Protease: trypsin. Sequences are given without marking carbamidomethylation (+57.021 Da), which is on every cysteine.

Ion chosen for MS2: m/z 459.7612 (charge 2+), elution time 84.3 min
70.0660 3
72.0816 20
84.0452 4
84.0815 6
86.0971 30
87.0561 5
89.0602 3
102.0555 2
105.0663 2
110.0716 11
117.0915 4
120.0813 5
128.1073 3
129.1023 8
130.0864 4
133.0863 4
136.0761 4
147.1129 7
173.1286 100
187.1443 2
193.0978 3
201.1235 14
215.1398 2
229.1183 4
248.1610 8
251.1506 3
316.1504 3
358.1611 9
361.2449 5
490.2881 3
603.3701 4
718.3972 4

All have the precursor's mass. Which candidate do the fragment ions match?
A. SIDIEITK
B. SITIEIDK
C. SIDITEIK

SIDIEITK, choice A.

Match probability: 99%
Peaks accounted for: 147.11 is y1; 248.16 is y2; 361.24 is y3; 490.29 is y4; 603.37 is y5; 718.40 is y6; 201.12 is b2; 316.15 is b3; 129.10 is y1-H2O; 130.09 is y1-NH3; 173.13 is a2; 187.14 is int. IT-CO; 215.14 is int. IT; 229.12 is int. ID; 358.16 is int. DIE; 84.05 is Imm-E-H2O; 84.08 is Imm-K-NH3; 86.10 is Imm-L/I; 102.06 is Imm-E